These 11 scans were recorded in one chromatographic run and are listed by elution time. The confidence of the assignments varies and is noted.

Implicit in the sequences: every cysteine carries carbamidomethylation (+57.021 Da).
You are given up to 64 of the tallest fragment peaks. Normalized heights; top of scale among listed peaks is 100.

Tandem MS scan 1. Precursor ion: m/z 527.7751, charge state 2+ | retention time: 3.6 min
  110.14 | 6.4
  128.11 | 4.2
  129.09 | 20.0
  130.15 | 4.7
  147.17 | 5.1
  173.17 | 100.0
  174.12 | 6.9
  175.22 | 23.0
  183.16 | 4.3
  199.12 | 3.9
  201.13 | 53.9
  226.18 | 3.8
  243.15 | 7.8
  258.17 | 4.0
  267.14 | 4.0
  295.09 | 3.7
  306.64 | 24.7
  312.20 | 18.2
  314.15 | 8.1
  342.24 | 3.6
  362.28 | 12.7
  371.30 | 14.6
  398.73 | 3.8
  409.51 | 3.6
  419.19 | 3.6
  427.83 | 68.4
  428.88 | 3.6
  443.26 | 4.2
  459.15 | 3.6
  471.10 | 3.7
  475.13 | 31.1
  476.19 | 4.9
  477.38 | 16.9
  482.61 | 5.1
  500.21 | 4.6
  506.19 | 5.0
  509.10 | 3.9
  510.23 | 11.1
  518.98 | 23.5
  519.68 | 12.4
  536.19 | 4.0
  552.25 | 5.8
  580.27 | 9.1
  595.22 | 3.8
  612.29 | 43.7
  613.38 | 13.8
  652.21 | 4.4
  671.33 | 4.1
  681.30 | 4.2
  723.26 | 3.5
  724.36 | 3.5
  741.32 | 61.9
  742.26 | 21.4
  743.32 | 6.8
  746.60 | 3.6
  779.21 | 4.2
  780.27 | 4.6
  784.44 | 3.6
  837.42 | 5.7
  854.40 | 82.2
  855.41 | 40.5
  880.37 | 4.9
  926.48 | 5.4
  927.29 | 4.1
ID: TVIEHYHR (high, 99%)
PTMs: none; Precursor mass error: +0.1 ppm; Intensity explained: 81%
Matched peaks:
ion	m/z
immonium H	110.14
a2	173.17
y1	175.22
b2-H2O	183.16
b2	201.13
y2-NH3	295.09
y4^2	306.64
y2	312.20
b3	314.15
y5-H2O^2	362.28
y5^2	371.30
y6^2	427.83
b4	443.26
y3	475.13
y3 iso1	476.19
y7^2	477.38
precursor-H2O^2	518.98
a5	552.25
b5	580.27
y4-NH3	595.22
y4	612.29
y4 iso1	613.38
y5-H2O	723.26
y5-NH3	724.36
y5	741.32
y5 iso1	742.26
b6	743.32
y6-NH3	837.42
y6	854.40
y6 iso1	855.41
b7	880.37

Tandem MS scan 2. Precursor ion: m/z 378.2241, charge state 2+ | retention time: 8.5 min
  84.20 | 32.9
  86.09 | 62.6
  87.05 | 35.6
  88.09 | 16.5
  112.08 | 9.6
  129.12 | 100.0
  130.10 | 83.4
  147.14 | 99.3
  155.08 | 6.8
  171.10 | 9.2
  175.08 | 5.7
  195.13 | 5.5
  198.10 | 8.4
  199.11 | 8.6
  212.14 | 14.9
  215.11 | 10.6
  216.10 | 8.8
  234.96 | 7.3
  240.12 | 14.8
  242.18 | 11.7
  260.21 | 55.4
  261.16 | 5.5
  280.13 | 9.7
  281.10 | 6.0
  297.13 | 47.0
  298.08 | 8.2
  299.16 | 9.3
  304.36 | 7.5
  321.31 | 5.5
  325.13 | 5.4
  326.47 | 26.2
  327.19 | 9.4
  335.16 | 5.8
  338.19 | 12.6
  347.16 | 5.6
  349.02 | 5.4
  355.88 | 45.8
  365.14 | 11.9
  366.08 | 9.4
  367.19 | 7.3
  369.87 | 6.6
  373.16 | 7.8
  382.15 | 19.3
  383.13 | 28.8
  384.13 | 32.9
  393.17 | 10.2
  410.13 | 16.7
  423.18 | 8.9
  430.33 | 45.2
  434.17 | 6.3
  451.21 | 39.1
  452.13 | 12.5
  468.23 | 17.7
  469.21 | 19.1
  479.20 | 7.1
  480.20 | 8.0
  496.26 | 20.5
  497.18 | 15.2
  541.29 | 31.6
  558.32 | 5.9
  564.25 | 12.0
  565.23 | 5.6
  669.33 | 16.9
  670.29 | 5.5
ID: NT(-h2o)QGILK (fairly high, 90%)
PTMs: dehydration on T2; Precursor mass error: -0.1 ppm; Intensity explained: 39%; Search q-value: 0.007
Matched peaks:
ion	m/z
immonium L/I	86.09
y1-H2O	129.12
y1	147.14
b2	198.10
y2-H2O	242.18
y2	260.21
y6^2	321.31
b4-H2O	365.14
y3	373.16
b4	383.13
y4	430.33
a5	468.23
b5-NH3	479.20
b5	496.26
y5	558.32

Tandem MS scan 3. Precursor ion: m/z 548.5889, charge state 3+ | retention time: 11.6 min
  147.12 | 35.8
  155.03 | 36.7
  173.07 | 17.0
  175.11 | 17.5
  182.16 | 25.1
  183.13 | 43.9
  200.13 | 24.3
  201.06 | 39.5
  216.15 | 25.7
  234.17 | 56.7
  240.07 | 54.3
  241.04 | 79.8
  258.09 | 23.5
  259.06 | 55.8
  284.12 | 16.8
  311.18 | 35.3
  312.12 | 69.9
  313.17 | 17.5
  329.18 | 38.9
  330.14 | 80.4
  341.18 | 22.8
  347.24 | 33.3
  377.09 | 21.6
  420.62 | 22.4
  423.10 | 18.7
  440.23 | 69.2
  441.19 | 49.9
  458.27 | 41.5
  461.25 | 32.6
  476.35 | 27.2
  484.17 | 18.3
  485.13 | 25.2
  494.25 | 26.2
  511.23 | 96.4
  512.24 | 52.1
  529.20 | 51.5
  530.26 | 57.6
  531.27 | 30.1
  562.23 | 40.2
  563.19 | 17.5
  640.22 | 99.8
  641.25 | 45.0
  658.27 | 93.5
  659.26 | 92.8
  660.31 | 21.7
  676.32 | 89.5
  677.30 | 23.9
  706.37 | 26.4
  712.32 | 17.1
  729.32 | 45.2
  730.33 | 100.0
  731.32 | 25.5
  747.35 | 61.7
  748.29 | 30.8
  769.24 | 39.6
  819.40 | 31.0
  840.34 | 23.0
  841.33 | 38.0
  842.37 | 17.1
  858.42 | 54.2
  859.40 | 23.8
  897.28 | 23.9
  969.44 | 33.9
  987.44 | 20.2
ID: QAEEAEE(-h2o)QANTNLSK (medium, 75%); or QAEEAE(-h2o)EQANTNLSK (very low, 10%)
Too few site-determining ions to place the modification firmly.
Matched peaks (best match):
ion	m/z
y1	147.12
b2-H2O	182.16
b2	200.13
y2-H2O	216.15
y2	234.17
b3	329.18
y3	347.24
b4	458.27
y4	461.25
y9^2	494.25
b5-H2O	511.23
b5	529.20
y5	562.23
y5 iso1	563.19
b6-H2O or b12-H2O^2	640.22
b6 or y12^2	658.27
y6	676.32
y6 iso1	677.30
y7	747.35
y7 iso1	748.29
b7	769.24
b8	897.28

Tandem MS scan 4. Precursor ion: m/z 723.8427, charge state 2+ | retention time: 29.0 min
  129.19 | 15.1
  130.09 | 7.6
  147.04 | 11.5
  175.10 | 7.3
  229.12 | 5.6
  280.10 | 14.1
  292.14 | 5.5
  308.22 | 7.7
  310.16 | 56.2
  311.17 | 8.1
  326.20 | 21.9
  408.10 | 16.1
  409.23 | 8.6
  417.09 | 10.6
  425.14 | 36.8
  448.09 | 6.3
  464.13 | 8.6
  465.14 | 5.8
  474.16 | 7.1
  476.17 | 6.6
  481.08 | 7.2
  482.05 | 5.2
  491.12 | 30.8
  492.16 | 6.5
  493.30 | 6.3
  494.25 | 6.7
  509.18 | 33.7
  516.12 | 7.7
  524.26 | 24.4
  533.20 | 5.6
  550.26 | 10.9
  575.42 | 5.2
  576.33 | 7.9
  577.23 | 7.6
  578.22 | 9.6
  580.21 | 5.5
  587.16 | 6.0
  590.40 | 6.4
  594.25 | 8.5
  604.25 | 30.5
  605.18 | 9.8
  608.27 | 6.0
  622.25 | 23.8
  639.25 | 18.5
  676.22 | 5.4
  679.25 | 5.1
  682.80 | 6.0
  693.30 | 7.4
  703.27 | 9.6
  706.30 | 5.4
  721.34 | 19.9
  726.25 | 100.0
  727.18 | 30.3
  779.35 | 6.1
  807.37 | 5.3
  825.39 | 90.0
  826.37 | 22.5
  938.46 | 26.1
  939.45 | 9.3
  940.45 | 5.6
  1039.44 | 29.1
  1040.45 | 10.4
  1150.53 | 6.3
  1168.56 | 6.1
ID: no reliable match

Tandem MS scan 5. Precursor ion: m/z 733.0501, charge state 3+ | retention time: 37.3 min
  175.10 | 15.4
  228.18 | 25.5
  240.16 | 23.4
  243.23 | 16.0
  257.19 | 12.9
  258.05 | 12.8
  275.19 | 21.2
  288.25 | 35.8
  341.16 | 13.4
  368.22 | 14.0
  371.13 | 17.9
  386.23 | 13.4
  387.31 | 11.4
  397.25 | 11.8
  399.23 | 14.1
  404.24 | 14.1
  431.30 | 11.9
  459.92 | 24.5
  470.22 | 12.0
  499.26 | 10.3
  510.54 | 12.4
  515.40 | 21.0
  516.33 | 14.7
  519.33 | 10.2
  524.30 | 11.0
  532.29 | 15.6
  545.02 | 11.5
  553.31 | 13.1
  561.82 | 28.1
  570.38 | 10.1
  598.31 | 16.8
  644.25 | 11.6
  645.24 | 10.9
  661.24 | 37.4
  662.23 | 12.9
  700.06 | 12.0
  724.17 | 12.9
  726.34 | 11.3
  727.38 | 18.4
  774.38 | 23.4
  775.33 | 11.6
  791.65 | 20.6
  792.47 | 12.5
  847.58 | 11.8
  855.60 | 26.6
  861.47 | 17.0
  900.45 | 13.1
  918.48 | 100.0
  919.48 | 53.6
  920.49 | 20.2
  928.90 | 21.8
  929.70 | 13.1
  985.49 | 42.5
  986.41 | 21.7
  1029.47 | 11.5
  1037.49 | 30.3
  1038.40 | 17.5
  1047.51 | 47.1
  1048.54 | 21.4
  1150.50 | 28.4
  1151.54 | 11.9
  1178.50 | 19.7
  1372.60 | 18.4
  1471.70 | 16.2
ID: VKLEQQVD(-h2o)DLEGSLEQEKK (low, 45%); or VKLEQQVDD(-h2o)LEGSLEQEKK (low, 45%)
Too few site-determining ions to place the modification firmly.
Matched peaks (best match):
ion	m/z
b2	228.18
y2-H2O	257.19
y2	275.19
b3	341.16
y3-H2O	386.23
y3	404.24
y7^2	431.30
y8^2	459.92
b4	470.22
b9^2	519.33
y9^2	524.30
y4	532.29
b5	598.31
y5-NH3	644.25
y5	661.24
y5 iso1	662.23
y18^3	700.06
b6	726.34
y6	774.38
y6 iso1	775.33
y7	861.47
y8-H2O	900.45
y8	918.48
y8 iso1	919.48
y16^2	928.90
y17^2	985.49
y9-H2O	1029.47
b9	1037.49
b9 iso1	1038.40
y9	1047.51
y9 iso1	1048.54
b10	1150.50
b10 iso1	1151.54
y12	1372.60
y13	1471.70

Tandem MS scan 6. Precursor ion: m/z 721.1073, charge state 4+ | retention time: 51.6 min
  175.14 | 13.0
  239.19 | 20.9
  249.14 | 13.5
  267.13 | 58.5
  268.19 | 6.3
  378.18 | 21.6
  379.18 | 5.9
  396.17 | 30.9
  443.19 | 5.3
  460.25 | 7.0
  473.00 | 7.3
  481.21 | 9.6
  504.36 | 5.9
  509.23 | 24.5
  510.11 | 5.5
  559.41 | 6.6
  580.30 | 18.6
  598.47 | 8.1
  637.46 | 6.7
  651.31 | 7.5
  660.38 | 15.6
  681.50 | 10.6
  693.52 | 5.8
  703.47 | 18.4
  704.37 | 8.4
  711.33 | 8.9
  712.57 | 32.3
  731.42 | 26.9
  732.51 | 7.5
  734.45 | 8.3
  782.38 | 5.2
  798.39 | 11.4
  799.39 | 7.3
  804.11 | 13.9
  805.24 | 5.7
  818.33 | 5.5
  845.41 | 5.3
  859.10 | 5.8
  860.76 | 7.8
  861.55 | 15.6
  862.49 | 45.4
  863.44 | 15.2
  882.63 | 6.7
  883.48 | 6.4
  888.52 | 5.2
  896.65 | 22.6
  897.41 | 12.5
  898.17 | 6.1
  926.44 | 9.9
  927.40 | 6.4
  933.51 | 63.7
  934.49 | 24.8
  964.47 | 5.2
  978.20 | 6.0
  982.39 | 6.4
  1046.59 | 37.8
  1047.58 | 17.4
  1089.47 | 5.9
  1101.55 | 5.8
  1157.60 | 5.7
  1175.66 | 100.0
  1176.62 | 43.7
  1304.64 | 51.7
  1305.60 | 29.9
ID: KRQEAPPHIFSISDNAYQFM(ox)LTDR picked at isotope +1 (medium, 65%); or KRQ(deam)EAPPHIFSISDNAYQFM(ox)LTDR (very low, 15%)
The extra dalton could be deamidation or an isotope peak.
Matched peaks (best match):
ion	m/z
y1	175.14
b2-H2O	267.13
b3-NH3	396.17
b8^2	473.00
y4	504.36
y5	651.31
b6-NH3	693.52
y6	798.39
y6 iso1	799.39
b14^2	804.11
b16^2	896.65
y7	926.44
b17^2	978.20
y8	1089.47

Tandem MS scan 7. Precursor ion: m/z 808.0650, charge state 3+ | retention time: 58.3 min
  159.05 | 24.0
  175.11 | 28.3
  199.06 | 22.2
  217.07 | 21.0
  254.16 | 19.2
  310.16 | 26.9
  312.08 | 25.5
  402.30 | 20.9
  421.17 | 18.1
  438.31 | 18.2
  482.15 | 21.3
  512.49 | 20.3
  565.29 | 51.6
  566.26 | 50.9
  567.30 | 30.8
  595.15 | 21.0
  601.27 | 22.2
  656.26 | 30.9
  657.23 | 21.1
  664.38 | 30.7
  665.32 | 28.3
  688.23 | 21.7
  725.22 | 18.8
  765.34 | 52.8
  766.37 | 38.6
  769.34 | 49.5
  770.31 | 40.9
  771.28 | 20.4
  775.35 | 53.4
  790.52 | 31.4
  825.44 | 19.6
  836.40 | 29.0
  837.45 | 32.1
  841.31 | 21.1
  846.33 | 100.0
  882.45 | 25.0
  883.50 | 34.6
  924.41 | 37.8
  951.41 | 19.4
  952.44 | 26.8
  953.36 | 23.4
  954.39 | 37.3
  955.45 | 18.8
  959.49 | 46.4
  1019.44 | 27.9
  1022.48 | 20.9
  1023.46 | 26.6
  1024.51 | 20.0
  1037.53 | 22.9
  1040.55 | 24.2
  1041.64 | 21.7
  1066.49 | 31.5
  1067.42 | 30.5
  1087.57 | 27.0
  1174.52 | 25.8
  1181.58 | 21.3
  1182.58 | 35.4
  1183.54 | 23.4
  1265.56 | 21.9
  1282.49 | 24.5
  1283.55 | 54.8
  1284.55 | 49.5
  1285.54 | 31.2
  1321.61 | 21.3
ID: GGYHQLIIASVTDDDATVYQVR picked at isotope +1 (very low, 35%); or GGYHQ(deam)LIIASVTDDDATVYQVR (very low, 25%); or GGYHQLIIASVTDDDATVYQ(deam)VR (very low, 10%)
Matched peaks (best match):
ion	m/z
y1	175.11
y3	402.30
y4	565.29
b6	656.26
y5	664.38
y6	765.34
b7	769.34
y7	836.40
b8	882.45
y16^2	883.50
y8	951.41
b10-H2O	1022.48
b10-NH3	1023.46
b10-NH3 iso1	1024.51
b10	1040.55
y9	1066.49
y10	1181.58
y21^2	1182.58
y11-NH3	1265.56
y11	1282.49

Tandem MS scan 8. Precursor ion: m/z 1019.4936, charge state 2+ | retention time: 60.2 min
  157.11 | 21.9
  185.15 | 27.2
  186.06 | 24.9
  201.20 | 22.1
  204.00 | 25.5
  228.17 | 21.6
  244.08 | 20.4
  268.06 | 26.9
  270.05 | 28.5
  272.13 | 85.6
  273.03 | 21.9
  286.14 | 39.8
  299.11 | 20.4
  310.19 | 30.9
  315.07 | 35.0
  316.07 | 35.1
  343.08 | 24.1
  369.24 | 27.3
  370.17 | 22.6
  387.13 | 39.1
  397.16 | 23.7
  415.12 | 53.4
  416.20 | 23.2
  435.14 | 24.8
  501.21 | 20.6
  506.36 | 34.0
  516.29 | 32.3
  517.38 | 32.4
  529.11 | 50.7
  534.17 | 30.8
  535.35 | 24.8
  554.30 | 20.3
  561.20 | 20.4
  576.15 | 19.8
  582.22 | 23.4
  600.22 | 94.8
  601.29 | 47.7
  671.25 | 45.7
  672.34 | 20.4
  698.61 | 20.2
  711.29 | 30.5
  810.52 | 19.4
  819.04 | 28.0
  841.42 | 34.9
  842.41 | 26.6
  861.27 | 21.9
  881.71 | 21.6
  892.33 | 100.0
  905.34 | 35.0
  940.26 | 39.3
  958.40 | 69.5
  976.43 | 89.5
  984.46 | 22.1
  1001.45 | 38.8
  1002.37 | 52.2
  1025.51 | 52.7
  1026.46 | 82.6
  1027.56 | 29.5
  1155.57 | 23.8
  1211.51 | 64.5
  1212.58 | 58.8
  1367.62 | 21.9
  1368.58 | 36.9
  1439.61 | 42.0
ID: (fo)-VSAENAAGVGEPSPATVYYK (low, 40%)
Matched peaks:
ion	m/z
b3-H2O	268.06
b3	286.14
y2	310.19
a4	387.13
b4-H2O	397.16
b4	415.12
a5	501.21
b5	529.11
y4-H2O	554.30
b6-H2O	582.22
b6	600.22
b6 iso1	601.29
b7	671.25
b7 iso1	672.34
b8-NH3	711.29
y7	841.42
y9	1025.51
y11	1211.51
y11 iso1	1212.58
y13	1367.62

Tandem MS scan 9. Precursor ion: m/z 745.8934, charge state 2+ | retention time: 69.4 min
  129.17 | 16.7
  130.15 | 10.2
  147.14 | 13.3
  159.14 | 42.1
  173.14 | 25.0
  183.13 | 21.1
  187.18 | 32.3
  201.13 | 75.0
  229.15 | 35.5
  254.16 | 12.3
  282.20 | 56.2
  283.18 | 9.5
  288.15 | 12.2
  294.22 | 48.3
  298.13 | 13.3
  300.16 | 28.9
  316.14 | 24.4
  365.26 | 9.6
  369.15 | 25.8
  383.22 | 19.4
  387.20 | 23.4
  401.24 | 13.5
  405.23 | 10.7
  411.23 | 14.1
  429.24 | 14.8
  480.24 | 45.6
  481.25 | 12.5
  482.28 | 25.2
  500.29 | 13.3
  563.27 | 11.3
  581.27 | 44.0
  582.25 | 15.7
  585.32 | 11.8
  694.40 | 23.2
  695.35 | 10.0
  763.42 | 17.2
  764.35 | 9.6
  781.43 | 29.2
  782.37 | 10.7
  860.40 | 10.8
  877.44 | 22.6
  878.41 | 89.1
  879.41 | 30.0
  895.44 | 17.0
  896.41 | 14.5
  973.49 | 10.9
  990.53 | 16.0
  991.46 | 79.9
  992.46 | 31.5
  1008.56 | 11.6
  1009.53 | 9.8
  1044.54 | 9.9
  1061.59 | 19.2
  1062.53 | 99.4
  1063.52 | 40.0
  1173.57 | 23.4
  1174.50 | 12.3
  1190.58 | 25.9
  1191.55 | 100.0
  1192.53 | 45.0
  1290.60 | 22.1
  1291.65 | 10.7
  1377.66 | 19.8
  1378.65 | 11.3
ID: LSVEALN(-nh3)SLTGEFK (medium, 70%)
Matched peaks:
ion	m/z
y1-H2O	129.17
y1	147.14
a2	173.14
b2-H2O	183.13
b2	201.13
b3-H2O	282.20
y2	294.22
b3	300.16
a4	401.24
y3-H2O	405.23
b4-H2O	411.23
b4	429.24
y4	480.24
y4 iso1	481.25
b5-H2O	482.28
b5	500.29
y5-H2O	563.27
y5	581.27
y5 iso1	582.25
a6	585.32
y6	694.40
y6 iso1	695.35
y7-H2O	763.42
y7	781.43
y7 iso1	782.37
y8-H2O	860.40
y8	878.41
y8 iso1	879.41
y9-H2O	973.49
y9	991.46
y9 iso1	992.46
y10-H2O	1044.54
y10	1062.53
y10 iso1	1063.52
y11-H2O	1173.57
y11	1191.55
y11 iso1	1192.53
y12	1290.60
y12 iso1	1291.65
y13	1377.66
y13 iso1	1378.65

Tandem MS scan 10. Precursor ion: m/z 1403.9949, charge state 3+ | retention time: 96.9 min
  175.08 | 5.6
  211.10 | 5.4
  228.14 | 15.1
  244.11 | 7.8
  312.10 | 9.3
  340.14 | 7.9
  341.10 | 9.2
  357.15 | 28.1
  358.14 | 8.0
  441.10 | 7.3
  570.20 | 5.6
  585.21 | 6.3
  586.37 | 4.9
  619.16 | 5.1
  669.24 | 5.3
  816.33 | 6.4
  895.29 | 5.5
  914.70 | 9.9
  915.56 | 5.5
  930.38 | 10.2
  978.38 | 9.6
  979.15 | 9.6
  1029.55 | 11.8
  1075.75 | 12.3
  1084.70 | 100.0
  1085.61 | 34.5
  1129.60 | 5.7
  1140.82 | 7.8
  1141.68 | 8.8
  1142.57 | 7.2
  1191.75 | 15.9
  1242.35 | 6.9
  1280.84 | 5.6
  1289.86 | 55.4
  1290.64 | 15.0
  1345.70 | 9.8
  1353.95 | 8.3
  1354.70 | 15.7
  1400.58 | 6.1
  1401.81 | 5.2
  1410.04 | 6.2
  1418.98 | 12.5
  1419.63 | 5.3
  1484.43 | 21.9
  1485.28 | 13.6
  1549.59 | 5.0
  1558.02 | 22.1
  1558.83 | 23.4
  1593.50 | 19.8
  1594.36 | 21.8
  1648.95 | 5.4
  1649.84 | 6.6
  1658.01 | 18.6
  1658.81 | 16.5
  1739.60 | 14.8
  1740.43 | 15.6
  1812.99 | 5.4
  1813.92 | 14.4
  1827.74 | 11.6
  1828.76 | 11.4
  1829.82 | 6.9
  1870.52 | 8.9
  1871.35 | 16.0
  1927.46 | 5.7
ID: LNEIDFYEAFMEEPVTIPDKPNSEEEIVNFVEEHR picked at isotope +1 (medium, 80%)
Matched peaks:
ion	m/z
y1	175.08
b2-NH3	211.10
b2	228.14
y2	312.10
b3-NH3	340.14
b3	357.15
b3 iso1	358.14
y3	441.10
y4	570.20
b5	585.21
y5	669.24
y6	816.33
b7	895.29
y15^2 or b15^2	914.70
y7	930.38
y16^2	978.38
y8	1029.55
y18^2	1084.70
y20^2 or b20^2	1191.75
y22-H2O^2	1280.84
y22^2	1289.86
y23^2	1353.95
y11	1400.58
y24^2	1418.98
y25^2	1484.43
y26^2	1558.02
y27^2	1593.50
y28-H2O^2	1648.95
y28^2	1658.01
y29^2	1739.60
y30^2	1812.99
b15 or y15	1827.74
y31^2	1870.52

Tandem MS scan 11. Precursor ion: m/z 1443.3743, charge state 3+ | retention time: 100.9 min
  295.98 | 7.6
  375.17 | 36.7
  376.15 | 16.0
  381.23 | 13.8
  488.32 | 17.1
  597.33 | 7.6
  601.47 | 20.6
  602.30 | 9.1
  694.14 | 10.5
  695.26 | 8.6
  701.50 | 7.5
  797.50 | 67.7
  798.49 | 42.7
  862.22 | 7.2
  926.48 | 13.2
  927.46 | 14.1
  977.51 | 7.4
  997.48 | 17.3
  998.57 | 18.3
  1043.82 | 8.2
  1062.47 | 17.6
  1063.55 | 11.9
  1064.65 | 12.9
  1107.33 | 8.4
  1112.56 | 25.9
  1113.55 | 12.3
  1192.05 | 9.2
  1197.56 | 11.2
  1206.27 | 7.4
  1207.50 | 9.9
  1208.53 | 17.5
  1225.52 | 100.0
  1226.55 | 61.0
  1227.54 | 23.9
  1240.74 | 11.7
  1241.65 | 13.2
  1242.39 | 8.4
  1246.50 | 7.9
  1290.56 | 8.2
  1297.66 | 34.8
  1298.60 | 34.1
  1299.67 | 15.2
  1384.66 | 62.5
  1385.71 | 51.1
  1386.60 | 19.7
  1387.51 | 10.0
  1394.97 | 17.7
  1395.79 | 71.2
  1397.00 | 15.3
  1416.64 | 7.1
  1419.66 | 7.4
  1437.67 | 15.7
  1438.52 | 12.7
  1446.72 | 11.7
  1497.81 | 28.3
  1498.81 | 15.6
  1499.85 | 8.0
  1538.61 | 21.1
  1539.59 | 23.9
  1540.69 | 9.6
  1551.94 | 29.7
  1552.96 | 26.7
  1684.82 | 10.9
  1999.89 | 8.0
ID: KSDLFQDDLYPDTPGPEPALEADEWLSGQDAEPVLISLR picked at isotope +1 (medium, 80%); or KSDLFQDDLYPDTPGPEPALEADEWLSGQ(deam)DAEPVLISLR (very low, 5%)
The extra dalton could be deamidation or an isotope peak.
Matched peaks (best match):
ion	m/z
b5^2	295.98
y3	375.17
y4	488.32
y5	601.47
y5 iso1	602.30
b6-H2O	701.50
y7	797.50
y7 iso1	798.49
y8	926.48
y9	997.48
b19^2	1043.82
b9	1062.47
b9 iso1	1063.55
y19^2	1064.65
y10	1112.56
y10 iso1	1113.55
b22-NH3^2 or b22-H2O^2	1192.05
a10	1197.56
b10-H2O	1207.50
b10-NH3	1208.53
b10	1225.52
b10 iso1	1226.55
y11	1240.74
y12	1297.66
y12 iso1	1298.60
y13	1384.66
y13 iso1	1385.71
y26^2	1394.97
b12-H2O	1419.66
b12	1437.67
b12 iso1	1438.52
y14	1497.81
y14 iso1	1498.81
b13	1538.61
b13 iso1	1539.59
y29^2	1551.94

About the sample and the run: This one is from Homo sapiens. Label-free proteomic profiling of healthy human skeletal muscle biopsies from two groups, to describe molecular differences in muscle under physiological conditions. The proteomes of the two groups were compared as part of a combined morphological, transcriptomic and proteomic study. Sample conditions: material: skeletal muscle biopsy; clinical group: healthy (no neuromuscular disorder); extract: whole tissue protein lysate, tryptic digest. Digestion was done with trypsin. MS2 spectra: HCD, acquired on Orbitrap Fusion Lumos. Fragments were measured at unit resolution, so match them within 0.5 m/z.